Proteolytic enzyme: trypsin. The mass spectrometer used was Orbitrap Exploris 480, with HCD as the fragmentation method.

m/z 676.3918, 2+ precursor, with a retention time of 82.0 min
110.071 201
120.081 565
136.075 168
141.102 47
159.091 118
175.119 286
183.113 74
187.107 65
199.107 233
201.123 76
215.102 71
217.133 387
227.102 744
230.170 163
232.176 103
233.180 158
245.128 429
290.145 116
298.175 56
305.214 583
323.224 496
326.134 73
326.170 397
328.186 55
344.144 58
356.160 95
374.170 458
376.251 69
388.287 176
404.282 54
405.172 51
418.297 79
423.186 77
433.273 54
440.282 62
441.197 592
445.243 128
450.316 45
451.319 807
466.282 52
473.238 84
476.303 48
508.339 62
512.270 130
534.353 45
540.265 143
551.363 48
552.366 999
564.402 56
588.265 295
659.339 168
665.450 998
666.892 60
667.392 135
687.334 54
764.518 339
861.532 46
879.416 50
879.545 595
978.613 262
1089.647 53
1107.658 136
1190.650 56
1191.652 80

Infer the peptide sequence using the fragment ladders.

The 2+ precursor at m/z 676.3918 corresponds to a neutral mass of 1350.769 Da.

Start at 19.018 (water plus a proton) and follow the y series from the C-terminus:
y1 451.319: +432.301 = K(+304.21)
y2 552.366: +101.047 = T
y3 665.450: +113.084 = L/I
y4 764.518: +99.068 = V
y5 879.545: +115.027 = D
y6 978.613: +99.068 = V
y7 1107.658: +129.045 = E
MH+ exceeds the last y ion by 244.12, corresponding to a gap consistent with F + P, or L/I + M

b series, N-terminal end first, starting from the mass of a proton (1.007):
b2 245.128: +244.121 = a gap consistent with F + P, or L/I + M
b3 374.170: +129.042 = E
b4 473.238: +99.068 = V
b5 588.265: +115.027 = D
b6 687.334: +99.069 = V
Difference between MH+ less water and the last b ion: 646.43 = an unresolved gap

The steps fix {244.121}EVDVLTK[TMTpro], where a mass stands for residues that they leave open. Read L as L or I.

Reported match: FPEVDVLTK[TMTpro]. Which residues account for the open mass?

244.121 Da is FP, whose residues add up to 244.121.
Its calculated mass is 1350.772 Da, and the precursor gives 1350.769.

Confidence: 0.99
Annotated peaks:
120.08,imm(F)
187.11,internal VD-CO
199.11,internal PE-CO
215.10,internal VD
217.13,a(2)
227.10,internal PE
245.13,b(2)
305.21,whole tag
326.13,internal EVD-H2O
326.17,internal PEV
328.19,internal DVL
344.14,internal EVD
356.16,b(3)-H2O
374.17,b(3)
441.20,internal PEVD
445.24,a(4)
451.32,y(1)
473.24,b(4)
534.35,y(2)-H2O
540.27,internal PEVDV
552.37,y(2)
588.27,b(5)
659.34,a(6)
665.45,y(3)
667.39,parent-H2O(2+)
687.33,b(6)
764.52,y(4)
861.53,y(5)-H2O
879.55,y(5)
978.61,y(6)
1089.65,y(7)-H2O
1107.66,y(7)